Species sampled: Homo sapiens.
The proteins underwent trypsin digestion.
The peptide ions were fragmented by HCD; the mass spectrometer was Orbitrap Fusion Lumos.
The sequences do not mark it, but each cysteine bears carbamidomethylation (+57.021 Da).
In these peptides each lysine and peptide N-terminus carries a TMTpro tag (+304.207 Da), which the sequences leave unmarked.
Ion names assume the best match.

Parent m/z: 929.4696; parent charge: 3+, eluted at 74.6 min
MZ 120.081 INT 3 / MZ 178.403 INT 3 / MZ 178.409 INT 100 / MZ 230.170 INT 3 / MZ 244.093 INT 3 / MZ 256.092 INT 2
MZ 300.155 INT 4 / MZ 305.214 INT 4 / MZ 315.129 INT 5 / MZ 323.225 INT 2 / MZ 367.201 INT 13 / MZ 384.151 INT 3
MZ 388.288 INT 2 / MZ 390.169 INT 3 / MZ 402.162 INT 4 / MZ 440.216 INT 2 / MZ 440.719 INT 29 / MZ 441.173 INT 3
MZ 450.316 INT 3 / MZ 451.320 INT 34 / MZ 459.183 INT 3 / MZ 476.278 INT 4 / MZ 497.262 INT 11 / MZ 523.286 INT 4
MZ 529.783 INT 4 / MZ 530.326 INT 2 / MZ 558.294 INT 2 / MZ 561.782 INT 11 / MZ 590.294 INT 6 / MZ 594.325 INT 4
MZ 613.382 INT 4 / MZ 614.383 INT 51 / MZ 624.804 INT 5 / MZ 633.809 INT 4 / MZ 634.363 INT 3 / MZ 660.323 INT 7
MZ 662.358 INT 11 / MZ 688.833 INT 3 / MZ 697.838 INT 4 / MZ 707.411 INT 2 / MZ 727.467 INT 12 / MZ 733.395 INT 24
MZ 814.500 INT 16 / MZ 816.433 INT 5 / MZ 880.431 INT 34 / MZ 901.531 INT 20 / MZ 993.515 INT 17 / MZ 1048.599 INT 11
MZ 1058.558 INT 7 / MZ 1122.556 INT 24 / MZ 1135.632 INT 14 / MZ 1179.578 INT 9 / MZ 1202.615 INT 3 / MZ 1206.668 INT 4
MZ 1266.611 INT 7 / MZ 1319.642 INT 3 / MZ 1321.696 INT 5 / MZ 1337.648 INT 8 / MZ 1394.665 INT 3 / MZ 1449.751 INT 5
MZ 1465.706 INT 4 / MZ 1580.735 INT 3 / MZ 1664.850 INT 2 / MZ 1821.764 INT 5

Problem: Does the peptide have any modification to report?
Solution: Yep: oxidation on M5.

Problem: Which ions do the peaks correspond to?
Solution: 451.32 y1 | 614.38 y2 | 727.47 y3 | 814.50 y4 | 901.53 y5 | 1048.60 y6 | 1135.63 y7 | 1206.67 y8 | 1321.70 y9 | 1449.75 y11 | 1664.85 y14 | 476.28 b2 | 662.36 b3 | 733.40 b4 | 880.43 b5 | 993.52 b6 | 1122.56 b7 | 1179.58 b8 | 1266.61 b9 | 1337.65 b10 | 1394.67 b11 | 1465.71 b12 | 1580.74 b13 | 816.43 b5-CH4SO | 1058.56 b7-CH4SO | 1202.62 b9-CH4SO | 1319.64 b10-H2O | 634.36 a3 | 244.09 internal GAD | 300.16 internal LEG | 315.13 internal AGAD | 390.17 internal M[Oxidation]LE | 120.08 imm(F) | 305.21 tag ion

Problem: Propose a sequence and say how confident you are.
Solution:
#1 GNWAM[Oxidation]LEGSAGADASFSSLYK, 99%

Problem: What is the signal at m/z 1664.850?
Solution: m/z 1664.850 is identified as y14, representing the last 14 residues (GSAGADASFSSLYK), charge 1+.

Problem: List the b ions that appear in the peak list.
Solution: b2, b3, b4, b5, b6, b7, b8, b9, b10, b11, b12 and b13.